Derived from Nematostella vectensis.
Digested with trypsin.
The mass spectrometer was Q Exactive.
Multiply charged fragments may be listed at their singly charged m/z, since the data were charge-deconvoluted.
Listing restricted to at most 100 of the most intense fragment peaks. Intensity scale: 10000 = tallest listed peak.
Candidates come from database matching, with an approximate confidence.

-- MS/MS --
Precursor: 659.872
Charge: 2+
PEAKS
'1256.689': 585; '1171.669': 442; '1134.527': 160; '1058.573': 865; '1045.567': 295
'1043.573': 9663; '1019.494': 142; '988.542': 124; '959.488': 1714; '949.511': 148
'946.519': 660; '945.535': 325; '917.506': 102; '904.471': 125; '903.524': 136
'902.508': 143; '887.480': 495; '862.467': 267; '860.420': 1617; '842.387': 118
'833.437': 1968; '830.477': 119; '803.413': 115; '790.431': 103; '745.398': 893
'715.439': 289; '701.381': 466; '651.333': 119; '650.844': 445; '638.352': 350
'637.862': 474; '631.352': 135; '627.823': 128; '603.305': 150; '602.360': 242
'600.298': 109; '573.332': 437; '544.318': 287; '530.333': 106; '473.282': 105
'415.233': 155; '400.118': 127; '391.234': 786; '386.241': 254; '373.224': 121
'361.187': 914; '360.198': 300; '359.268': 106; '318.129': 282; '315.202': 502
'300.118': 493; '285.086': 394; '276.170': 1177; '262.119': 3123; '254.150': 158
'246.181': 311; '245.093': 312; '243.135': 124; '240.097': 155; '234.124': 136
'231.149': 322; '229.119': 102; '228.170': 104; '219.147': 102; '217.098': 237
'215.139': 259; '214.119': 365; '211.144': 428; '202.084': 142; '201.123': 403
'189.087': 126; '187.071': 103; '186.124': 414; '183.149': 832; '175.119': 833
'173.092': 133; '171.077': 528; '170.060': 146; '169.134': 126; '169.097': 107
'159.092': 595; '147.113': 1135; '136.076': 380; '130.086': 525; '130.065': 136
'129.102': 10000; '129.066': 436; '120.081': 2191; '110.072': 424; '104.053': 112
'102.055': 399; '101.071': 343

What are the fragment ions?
{"y1 +R": 175.119, "y4 +ILE": 530.333, "y7 +SSE": 833.437, "y8 +L": 946.519, "y9 +P": 1043.573, "y10 +K": 1171.669, "b2 +FK": 276.170, "b3 +P": 373.224, "b8": 902.508, "immonium E": 102.055, "immonium F": 120.081}

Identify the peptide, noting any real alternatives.
FKPLSSEILER
Assignment confidence: 99%

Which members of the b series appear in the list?
b2, b3 and b8.

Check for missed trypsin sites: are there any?
Missed sites: 0.